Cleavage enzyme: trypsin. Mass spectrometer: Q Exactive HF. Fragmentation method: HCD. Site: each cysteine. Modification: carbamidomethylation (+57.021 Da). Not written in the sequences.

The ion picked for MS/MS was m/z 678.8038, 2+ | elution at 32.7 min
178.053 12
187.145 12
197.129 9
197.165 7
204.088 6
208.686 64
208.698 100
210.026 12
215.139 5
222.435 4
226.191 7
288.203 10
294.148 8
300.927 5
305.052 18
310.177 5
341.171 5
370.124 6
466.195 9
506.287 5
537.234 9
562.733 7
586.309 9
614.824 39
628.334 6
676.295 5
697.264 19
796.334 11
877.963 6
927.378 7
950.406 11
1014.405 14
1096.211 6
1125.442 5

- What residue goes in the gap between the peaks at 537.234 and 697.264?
  The two peaks differ by 160.030; this matches cysteine (C) with carbamidomethylation, residue mass 160.031.

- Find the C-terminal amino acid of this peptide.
  Lysine, symbol K.

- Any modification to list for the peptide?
  Yes: oxidation on M11.

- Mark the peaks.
  m/z 697.264: y6
m/z 1014.405: y9
m/z 187.145: a2
m/z 796.334: y7
m/z 950.406: y9-CH4SO
m/z 197.129: b2-H2O
m/z 537.234: y5
m/z 466.195: y4
m/z 294.148: y2
m/z 927.378: y8
m/z 562.733: y10-H2O^2+
m/z 1125.442: y10-NH3
m/z 215.139: b2

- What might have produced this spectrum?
  ITQSMVCAGDM[+15.9949]K (high, 99%)

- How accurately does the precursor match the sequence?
  The theoretical m/z is 678.8014, which gives an error of +3.5 ppm.